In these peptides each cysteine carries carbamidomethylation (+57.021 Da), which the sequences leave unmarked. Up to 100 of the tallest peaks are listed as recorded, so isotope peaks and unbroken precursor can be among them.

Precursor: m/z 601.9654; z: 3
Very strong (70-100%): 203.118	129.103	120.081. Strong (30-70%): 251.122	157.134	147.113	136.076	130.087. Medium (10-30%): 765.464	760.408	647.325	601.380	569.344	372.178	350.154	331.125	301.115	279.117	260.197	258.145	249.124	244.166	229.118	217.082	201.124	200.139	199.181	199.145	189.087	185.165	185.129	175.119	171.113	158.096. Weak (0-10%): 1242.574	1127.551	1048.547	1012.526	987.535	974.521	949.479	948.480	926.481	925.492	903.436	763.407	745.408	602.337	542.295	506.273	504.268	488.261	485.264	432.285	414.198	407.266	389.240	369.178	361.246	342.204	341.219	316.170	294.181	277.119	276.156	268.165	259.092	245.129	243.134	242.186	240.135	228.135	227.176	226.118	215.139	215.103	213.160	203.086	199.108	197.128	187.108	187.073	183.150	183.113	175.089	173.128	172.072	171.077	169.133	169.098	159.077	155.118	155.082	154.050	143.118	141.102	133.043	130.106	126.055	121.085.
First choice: FMALVDDSCPVHATIK
Estimated confidence: secure, 99%
Mods: only the fixed ones
Elemental formula: C79H126N20O24S2
Calculated mass: 1802.8695 Da
From protein: OsmC family protein (TDE_1727, Q73LY5)
Measured neutral mass: 1802.874 Da
Residues the ladder does not order: F1-M2, L4-V5, P10-V11
Fragment ions: F immonium at 120.081 | F immonium M+1 at 121.085 | y1-H2O at 129.103 | y1-NH3 at 130.087 | y1-H2O M+1 at 130.106 | C(cam) immonium at 133.043 | y1 at 147.113 | y2-H2O at 242.186 | a2 at 251.122 | y2 at 260.197 | b2 at 279.117 | int(MAL) at 316.170 | b3 at 350.154 | y3 at 361.246 | y4 at 432.285 | int(PVHAT) at 506.273 | y5 at 569.344 | y7 at 765.464 | y8 at 925.492 | y9 at 1012.526 | y10 at 1127.551 | y11 at 1242.574

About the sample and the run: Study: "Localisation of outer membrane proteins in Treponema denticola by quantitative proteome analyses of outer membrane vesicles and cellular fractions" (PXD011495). The biological material was derived from Treponema denticola ATCC 35405. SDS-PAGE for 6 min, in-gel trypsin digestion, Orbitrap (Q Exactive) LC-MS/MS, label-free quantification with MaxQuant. Experimental condition: strain: ATCC 35405. Proteolysis was carried out with trypsin. Fragmentation was carried out by HCD, with Q Exactive as the instrument.